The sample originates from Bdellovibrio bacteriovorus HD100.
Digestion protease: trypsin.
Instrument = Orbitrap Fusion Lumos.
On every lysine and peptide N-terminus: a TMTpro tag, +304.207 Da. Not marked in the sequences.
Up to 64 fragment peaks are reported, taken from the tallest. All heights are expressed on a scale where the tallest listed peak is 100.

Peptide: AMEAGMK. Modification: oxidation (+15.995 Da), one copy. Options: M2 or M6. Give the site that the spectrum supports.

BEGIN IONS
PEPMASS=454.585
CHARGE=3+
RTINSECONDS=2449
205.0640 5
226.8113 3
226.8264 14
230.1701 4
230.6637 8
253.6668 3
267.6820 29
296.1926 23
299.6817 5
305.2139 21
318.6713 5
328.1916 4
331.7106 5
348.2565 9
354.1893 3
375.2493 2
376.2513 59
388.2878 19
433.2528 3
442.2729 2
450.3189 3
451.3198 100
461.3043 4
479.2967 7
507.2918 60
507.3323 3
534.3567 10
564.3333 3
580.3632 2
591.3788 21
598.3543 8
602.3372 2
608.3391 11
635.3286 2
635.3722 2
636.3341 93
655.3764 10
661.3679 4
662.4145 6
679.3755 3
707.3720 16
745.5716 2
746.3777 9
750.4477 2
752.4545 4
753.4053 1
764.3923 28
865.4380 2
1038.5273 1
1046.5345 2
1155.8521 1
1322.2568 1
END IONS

M6 is the modified position, so the peptide reads AMEAGM[+15.9949]K. What is seen for b2 at 507.2918, b3 at 636.3341 and b5 at 764.3923 fits M6 and does not fit M2.

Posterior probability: 0.99
Marked peaks:
451.3198: y1
598.3543: y2
299.6817: y2²⁺
655.3764: y3
328.1916: y3²⁺
376.2513: b1
507.2918: b2
636.3341: b3
707.3720: b4
764.3923: b5
534.3567: y2-CH4SO
267.6820: y2-CH4SO²⁺
591.3788: y3-CH4SO
296.1926: y3-CH4SO²⁺
662.4145: y4-CH4SO
746.3777: b5-H2O
348.2565: a1
479.2967: a2
608.3391: a3
679.3755: a4
433.2528: precursor-CH4SO³⁺
205.0640: GM[+15.9949] internal
305.2139: intact tag